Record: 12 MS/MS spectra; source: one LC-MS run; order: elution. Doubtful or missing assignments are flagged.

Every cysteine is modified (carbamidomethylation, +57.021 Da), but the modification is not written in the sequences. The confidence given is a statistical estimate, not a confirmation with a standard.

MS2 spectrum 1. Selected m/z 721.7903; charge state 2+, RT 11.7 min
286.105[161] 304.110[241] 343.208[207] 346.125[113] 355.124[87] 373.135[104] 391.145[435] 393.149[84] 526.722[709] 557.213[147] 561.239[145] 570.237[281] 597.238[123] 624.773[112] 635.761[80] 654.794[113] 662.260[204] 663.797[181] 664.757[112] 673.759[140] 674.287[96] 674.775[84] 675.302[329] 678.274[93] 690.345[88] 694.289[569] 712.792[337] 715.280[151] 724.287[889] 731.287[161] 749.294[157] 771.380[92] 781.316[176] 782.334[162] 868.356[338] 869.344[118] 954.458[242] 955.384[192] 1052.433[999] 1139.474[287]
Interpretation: SSESPSSSPSS[+79.9663]PAR
Estimated confidence: 85%
Competing matches: SSESPSSSPS[+79.9663]SPAR (15%)
Molecular formula: C53H88N17O28P; Calculated mass: 1441.5722 Da; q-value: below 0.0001; Observed mass: 1441.566 Da
Peak assignments under the best match: {"343.208": "y3", "597.238": "y5", "694.289": "y6", "781.316": "y7", "868.356": "y8", "955.384": "y9", "1052.433": "y10", "526.722": "y10 2+", "1139.474": "y11", "570.237": "y11 2+", "678.274": "y13 2+", "304.110": "b3", "391.145": "b4", "662.260": "b7", "749.294": "b8", "954.458": "y10-H3PO4", "561.239": "y11-H2O 2+", "286.105": "b3-H2O", "373.135": "b4-H2O", "557.213": "b6-H2O", "731.287": "b8-H2O", "712.792": "p-H2O 2+"}

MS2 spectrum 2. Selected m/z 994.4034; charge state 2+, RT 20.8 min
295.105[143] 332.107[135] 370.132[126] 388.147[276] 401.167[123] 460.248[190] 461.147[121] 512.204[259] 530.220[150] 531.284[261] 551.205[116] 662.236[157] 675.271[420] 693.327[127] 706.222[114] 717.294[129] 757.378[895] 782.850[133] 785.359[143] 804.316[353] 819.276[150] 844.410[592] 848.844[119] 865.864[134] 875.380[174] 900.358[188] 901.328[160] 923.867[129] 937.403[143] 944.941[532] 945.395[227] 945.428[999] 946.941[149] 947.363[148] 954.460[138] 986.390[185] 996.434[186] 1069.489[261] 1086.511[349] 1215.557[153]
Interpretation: AAS[+79.9663]DGQYENQSPEATSPR
Estimated confidence: 90%
Competing matches: n/a
Molecular formula: C77H119N24O36P; Calculated mass: 1986.7956 Da; Observed mass: 1986.792 Da
Peak assignments: {"460.248": "y4", "531.284": "y5", "757.378": "y7", "844.410": "y8", "1086.511": "y10", "1215.557": "y11", "954.460": "y9-H2O", "1069.489": "y10-NH3", "512.204": "b6-H3PO4", "675.271": "b7-H3PO4", "804.316": "b8-H3PO4"}

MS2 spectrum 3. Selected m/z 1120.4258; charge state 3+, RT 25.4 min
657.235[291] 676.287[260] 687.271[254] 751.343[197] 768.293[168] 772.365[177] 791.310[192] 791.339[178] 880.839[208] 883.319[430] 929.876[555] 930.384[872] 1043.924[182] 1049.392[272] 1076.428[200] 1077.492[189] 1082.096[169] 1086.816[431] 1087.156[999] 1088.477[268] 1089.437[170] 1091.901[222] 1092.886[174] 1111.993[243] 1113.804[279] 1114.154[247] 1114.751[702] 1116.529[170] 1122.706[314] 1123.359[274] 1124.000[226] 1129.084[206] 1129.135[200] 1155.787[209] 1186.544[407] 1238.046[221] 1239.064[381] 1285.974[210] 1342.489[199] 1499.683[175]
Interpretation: GGTMTDLDEQEDESM[+15.9949]ETTGKDEDENS[+79.9663]TGNK
Estimated confidence: 40%
Competing matches: GGTMTDLDEQEDESM[+15.9949]ETTGKDEDENST[+79.9663]GNK (15%)
Observed mass: 3358.256 Da
Peak assignments under the best match: {"687.271": "y12 2+", "1091.901": "y19 2+", "1342.489": "y23 2+", "676.287": "b7", "791.310": "b8", "1114.751": "p-NH3 3+"}

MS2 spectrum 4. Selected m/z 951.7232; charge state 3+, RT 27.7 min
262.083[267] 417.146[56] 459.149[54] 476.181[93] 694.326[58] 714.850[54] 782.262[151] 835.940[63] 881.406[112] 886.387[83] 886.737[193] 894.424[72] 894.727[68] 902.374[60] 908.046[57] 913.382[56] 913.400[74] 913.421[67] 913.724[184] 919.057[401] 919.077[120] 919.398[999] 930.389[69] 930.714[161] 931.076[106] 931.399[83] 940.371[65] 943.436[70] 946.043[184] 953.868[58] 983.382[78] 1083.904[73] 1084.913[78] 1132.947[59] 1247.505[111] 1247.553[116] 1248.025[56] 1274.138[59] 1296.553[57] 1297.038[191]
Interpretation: NM[+15.9949]VDLVNTHHLHS[+79.9663]SS[+79.9663]DDEDDRLK
Estimated confidence: 20%
Competing matches: NM[+15.9949]VDLVNTHHLHSS[+79.9663]S[+79.9663]DDEDDRLK (20%); NM[+15.9949]VDLVNTHHLHS[+79.9663]S[+79.9663]SDDEDDRLK (15%)
Observed mass: 2852.148 Da
Peak assignments under the best match: {"782.262": "y12 2+", "1132.947": "y18 2+", "1296.553": "y21 2+", "262.083": "b2", "476.181": "b4", "1247.553": "y21-H3PO4 2+", "459.149": "b4-NH3", "886.387": "b8-NH3", "919.057": "p-H3PO4 3+", "930.389": "p-CH4SO 3+", "946.043": "p-NH3 3+", "919.398": "p-H3PO4 3+ iso1"}

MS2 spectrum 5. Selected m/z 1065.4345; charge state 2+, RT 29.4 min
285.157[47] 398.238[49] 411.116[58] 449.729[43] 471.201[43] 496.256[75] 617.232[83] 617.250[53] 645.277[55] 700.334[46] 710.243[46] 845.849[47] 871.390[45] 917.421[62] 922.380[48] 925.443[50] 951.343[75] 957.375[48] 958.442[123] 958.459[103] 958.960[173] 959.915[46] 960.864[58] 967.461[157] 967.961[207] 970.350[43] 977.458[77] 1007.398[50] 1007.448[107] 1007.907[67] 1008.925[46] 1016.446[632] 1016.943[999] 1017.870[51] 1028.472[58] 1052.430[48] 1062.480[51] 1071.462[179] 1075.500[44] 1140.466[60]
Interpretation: LVNALSEDTGHS[+79.9663]S[+79.9663]YPSHR
Estimated confidence: 10%
Competing matches: LVNALS[+79.9663]EDTGHSS[+79.9663]YPSHR (10%); LVNALS[+79.9663]EDTGHS[+79.9663]SYPSHR (5%); LVNALSEDT[+79.9663]GHSS[+79.9663]YPSHR (5%)
Observed mass: 2128.854 Da
Peak assignments under the best match: {"496.256": "y4", "398.238": "b4", "959.915": "y17-H3PO4 2+", "1016.446": "p-H3PO4 2+", "1016.943": "p-H3PO4 2+ iso1"}

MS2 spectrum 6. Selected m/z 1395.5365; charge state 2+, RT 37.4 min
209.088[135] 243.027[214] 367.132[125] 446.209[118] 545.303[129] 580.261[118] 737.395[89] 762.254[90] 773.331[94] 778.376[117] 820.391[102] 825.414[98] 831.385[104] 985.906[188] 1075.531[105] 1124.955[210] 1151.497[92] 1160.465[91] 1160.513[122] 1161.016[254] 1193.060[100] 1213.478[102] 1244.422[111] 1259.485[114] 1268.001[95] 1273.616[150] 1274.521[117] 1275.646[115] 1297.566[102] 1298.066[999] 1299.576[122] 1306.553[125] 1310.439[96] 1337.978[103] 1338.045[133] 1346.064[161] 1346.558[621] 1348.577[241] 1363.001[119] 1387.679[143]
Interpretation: GSMPAYS[+79.9663]GNNMDKS[+79.9663]DSELNSEVAAR
Estimated confidence: 40%
Competing matches: GSMPAY[+79.9663]SGNNMDKS[+79.9663]DSELNSEVAAR (15%); GS[+79.9663]MPAYSGNNMDKS[+79.9663]DSELNSEVAAR (10%); GSMPAYS[+79.9663]GNNMDKSDSELNS[+79.9663]EVAAR (5%)
Observed mass: 2789.058 Da
Peak assignments under the best match: {"545.303": "y5", "1075.531": "y10", "1387.679": "y13-H3PO4", "1124.955": "y20-H3PO4 2+", "1160.465": "y21-H3PO4 2+", "1274.521": "y23-H3PO4 2+", "1259.485": "b24-H3PO4 2+", "1346.558": "p-H3PO4 2+"}

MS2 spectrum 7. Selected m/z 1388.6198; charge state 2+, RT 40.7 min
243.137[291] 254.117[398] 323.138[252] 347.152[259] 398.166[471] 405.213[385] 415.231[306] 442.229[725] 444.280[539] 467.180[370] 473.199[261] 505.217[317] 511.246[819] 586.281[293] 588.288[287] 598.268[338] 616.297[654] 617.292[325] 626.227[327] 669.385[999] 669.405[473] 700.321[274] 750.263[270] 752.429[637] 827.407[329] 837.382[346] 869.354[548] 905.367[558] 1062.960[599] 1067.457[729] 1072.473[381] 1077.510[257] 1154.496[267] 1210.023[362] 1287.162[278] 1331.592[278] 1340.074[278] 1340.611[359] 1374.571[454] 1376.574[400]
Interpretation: TASISSSPSEGTPTVGSYGCT[+79.9663]PQSLPK
Estimated confidence: 60%
Competing matches: n/a
Observed mass: 2775.225 Da
Peak assignments: {"444.280": "y4", "669.385": "y6", "1067.457": "y9", "1374.571": "y12", "752.429": "y7-H3PO4", "1062.960": "y20-H2O 2+", "442.229": "b5-H2O", "616.297": "b7-H2O"}

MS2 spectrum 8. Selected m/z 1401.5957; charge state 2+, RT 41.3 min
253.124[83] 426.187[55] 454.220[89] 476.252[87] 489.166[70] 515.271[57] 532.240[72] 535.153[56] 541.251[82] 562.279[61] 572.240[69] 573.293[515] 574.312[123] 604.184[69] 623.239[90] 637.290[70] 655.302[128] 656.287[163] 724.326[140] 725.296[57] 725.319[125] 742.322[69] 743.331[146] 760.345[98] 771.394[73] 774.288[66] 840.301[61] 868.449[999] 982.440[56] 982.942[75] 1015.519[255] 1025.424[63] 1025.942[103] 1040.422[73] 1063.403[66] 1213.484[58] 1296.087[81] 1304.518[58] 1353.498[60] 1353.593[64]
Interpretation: NSPSSSLSPGSGGTDSDSS[+79.9663]FPPTPTAER
Estimated confidence: 20%
Competing matches: NSPSSSLSPGSGGTDSDS[+79.9663]SFPPTPTAER (15%); NSPSSSLSPGSGGTDS[+79.9663]DSSFPPTPTAER (10%); NSPSSSLSPGS[+79.9663]GGTDSDSSFPPTPTAER (5%)
Observed mass: 2801.177 Da
Peak assignments under the best match: {"476.252": "y4", "573.293": "y5", "771.394": "y7", "868.449": "y8", "1015.519": "y9", "760.345": "b8", "655.302": "b7-H2O", "656.287": "b7-NH3", "742.322": "b8-H2O", "743.331": "b8-NH3"}

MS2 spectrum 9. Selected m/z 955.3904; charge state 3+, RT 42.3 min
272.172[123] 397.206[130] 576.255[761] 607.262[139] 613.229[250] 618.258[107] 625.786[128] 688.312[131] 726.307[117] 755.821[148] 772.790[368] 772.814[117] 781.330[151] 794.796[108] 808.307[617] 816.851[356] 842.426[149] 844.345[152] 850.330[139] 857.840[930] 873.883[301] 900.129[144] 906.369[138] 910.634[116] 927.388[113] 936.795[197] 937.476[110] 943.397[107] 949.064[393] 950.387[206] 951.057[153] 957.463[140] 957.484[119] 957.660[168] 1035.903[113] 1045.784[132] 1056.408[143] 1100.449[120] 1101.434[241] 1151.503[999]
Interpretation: [-17.0265]-QENSNACHEM[+15.9949]DDIAVPQEALSSS[+79.9663]PR
Estimated confidence: 45%
Competing matches: [-17.0265]-QENSNACHEM[+15.9949]DDIAVPQEALS[+79.9663]SSPR (10%); [-17.0265]-QENSNACHEM[+15.9949]DDIAVPQEALSS[+79.9663]SPR (5%)
Observed mass: 2863.149 Da
Peak assignments under the best match: {"272.172": "y2", "613.229": "y5", "726.307": "y6", "1151.503": "y10", "576.255": "y10 2+", "625.786": "y11 2+"}

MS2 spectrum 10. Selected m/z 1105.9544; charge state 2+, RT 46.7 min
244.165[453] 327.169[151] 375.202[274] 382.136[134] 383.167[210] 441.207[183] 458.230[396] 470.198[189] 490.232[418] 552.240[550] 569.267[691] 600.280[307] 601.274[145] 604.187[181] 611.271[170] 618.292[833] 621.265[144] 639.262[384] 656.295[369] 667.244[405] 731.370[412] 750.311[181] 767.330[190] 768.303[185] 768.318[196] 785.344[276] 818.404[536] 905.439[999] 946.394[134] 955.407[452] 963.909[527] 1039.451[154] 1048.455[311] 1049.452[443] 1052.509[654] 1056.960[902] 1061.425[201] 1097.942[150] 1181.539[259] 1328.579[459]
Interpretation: SVAS[+79.9663]NQSEM[+15.9949]EFSSLQDMPK
Estimated confidence: 90%
Competing matches: S[+79.9663]VASNQSEM[+15.9949]EFSSLQDMPK (5%)
Molecular formula: C87H140N23O38PS2; Calculated mass: 2209.8909 Da; Observed mass: 2209.894 Da
Peak assignments under the best match: {"244.165": "y2", "375.202": "y3", "490.232": "y4", "618.292": "y5", "731.370": "y6", "818.404": "y7", "905.439": "y8", "1052.509": "y9", "1181.539": "y10", "1328.579": "y11", "667.244": "b6", "600.280": "y5-H2O", "601.274": "y5-NH3", "963.909": "y17-H3PO4 2+", "327.169": "b4-H3PO4", "441.207": "b5-H3PO4", "569.267": "b6-H3PO4", "656.295": "b7-H3PO4", "785.344": "b8-H3PO4", "1061.425": "b10-H3PO4", "1056.960": "p-H3PO4 2+"}

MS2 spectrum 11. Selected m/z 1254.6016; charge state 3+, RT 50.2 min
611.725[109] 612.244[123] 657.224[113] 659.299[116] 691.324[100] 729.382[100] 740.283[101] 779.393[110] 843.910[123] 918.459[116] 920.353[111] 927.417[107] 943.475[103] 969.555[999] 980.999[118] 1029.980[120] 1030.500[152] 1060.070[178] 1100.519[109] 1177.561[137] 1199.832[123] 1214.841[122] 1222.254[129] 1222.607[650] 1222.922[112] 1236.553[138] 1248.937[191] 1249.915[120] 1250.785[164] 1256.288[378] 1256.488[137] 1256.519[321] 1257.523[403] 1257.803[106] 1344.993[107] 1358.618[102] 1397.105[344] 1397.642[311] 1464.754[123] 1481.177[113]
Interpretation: [-17.0265]-QAAKPPDLNPETEESIPSRSS[+79.9663]PEGPDPPVLTEVSK
Estimated confidence: 40%
Competing matches: [-17.0265]-QAAKPPDLNPETEESIPSRS[+79.9663]SPEGPDPPVLTEVSK (10%); [-17.0265]-QAAKPPDLNPETEESIPS[+79.9663]RSSPEGPDPPVLTEVSK (10%)
Observed mass: 3760.783 Da
Peak assignments under the best match: {"969.555": "y9", "1464.754": "y14", "1029.980": "y19 2+", "918.459": "b9", "1397.105": "b26 2+", "980.999": "y19-H3PO4 2+", "1100.519": "b21-H3PO4 2+"}

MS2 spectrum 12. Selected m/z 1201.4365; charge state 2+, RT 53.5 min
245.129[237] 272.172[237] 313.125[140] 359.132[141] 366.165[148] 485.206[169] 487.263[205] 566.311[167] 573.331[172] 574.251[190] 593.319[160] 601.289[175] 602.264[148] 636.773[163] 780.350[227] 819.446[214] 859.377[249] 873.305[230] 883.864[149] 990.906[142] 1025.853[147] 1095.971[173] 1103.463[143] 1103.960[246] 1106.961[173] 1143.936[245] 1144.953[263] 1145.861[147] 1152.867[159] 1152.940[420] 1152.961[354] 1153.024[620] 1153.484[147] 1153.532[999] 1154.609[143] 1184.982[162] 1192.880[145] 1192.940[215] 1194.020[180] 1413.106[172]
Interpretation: GPGSWWTSTES[+79.9663]LCSNASGDS[+79.9663]R
Estimated confidence: 15%
Competing matches: GPGSWWT[+79.9663]STESLCSNASGDS[+79.9663]R (10%); GPGSWWTS[+79.9663]TESLCSNASGDS[+79.9663]R (10%); GPGSWWTST[+79.9663]ESLCSNASGDS[+79.9663]R (5%)
Observed mass: 2400.858 Da
Peak assignments under the best match: {"873.305": "y8", "485.206": "b5", "859.377": "b8", "574.251": "y6-H3PO4", "1192.940": "p-NH3 2+"}

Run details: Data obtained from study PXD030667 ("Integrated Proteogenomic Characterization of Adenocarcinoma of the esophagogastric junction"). Species: Homo sapiens. Proteins were proteolysed with trypsin. For these measurements the instrument was autoflex.